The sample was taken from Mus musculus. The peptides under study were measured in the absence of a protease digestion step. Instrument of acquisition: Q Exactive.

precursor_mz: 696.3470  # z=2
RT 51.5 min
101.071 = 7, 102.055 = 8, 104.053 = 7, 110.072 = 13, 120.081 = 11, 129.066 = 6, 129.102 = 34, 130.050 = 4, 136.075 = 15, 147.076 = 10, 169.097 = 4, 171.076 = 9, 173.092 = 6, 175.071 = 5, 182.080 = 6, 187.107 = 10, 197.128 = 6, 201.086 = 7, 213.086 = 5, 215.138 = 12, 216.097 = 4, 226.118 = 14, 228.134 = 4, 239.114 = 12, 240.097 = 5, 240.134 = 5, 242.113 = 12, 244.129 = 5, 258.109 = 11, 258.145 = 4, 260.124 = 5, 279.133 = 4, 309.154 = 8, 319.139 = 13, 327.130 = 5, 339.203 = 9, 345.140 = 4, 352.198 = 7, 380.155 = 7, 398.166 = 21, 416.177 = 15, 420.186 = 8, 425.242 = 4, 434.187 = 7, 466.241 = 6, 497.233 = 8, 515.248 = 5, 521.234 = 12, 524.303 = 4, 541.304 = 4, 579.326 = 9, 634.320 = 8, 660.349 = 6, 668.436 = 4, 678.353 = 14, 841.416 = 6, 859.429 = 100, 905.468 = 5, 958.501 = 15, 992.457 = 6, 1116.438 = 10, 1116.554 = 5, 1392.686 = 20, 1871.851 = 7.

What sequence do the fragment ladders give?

Precursor (2+) at m/z 696.3470: neutral mass 1390.679 Da.

y-ion ladder, read starting at the C-terminus, from H2O plus a proton (19.018):
y1 182.080: +163.062 = Y
y2 319.139: +137.059 = H
y3 420.186: +101.047 = T
y4 521.234: +101.048 = T
y5 634.320: +113.086 = L/I
y7 859.429: +225.109 = a gap consistent with P + Q
y8 958.501: +99.072 = V
Gap between the last y ion and the whole peptide (MH+): 433.19 = a gap, not read here

Here is the b series, read from the N-terminus and starting from a proton (1.007):
b2 175.071: +174.064 = perhaps S + S
b? 434.187: +259.116 = a gap consistent with C(+57.02) + V, or K + M, or M + Q

What the steps support is {174.064}{259.116}V{225.109}LTTHY; they leave the rest open. L = Leu or Ile.

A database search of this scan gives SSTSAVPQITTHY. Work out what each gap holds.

The gap of 174.064 is SS, calculated 174.064.
The gap of 259.116 is TSA, calculated 259.117.
The gap of 225.109 is PQ, calculated 225.111.
Total: 1390.673 Da calculated, 1390.679 Da from the precursor.

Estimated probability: 99%
Peaks accounted for:
859.43	y(7)
136.08	imm Y
416.18	b(5)-H2O
958.50	y(8)
678.35	internal PQITTH
226.12	internal PQ
319.14	y(2)
110.07	imm H
242.11	internal TSA-H2O
239.11	internal TH
521.23	y(4)
215.14	internal IT
258.11	b(3)-H2O
147.08	a(2)
339.20	internal PQI
634.32	y(5)
420.19	y(3)
101.07	imm Q
434.19	b(5)
841.42	y(7)-H2O
197.13	internal VP
182.08	y(1)
515.25	b(6)-H2O
175.07	b(2)
260.12	internal TSA
240.13	internal SAV-H2O
258.15	internal SAV
345.14	b(4)-H2O